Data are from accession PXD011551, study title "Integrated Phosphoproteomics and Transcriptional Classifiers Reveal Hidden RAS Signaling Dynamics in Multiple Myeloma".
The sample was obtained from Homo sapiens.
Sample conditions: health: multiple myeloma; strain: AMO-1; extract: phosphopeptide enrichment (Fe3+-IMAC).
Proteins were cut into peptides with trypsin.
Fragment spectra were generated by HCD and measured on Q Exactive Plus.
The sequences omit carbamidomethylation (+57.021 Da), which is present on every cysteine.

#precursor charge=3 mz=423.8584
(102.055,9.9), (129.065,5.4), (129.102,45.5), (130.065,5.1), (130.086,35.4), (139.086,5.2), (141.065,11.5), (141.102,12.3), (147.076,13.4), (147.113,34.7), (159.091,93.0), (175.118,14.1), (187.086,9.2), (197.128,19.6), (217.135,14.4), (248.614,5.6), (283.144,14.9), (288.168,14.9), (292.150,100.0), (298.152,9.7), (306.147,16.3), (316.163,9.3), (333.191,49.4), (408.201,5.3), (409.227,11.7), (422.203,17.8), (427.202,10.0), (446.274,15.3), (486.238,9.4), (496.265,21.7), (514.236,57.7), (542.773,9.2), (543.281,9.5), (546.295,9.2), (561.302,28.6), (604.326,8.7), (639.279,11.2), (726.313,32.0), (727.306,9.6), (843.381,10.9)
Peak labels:
- 129.10: y1-H2O
- 130.09: y1-NH3
- 147.08: a2
- 147.11: y1
- 159.09: immonium W
- 306.15: b7-H3PO4++
- 316.16: y2-NH3
- 333.19: y2
- 427.20: b5-H2O
- 446.27: y3
- 514.24: b6-H3PO4
- 542.77: y10-H3PO4++
- 561.30: y4
- 726.31: b8-H3PO4
Assignment: SSRGGS(+79.97)PDLWK - more likely than not; or SS(+79.97)RGGSPDLWK - less likely; or S(+79.97)SRGGSPDLWK - less likely
Organism: Homo sapiens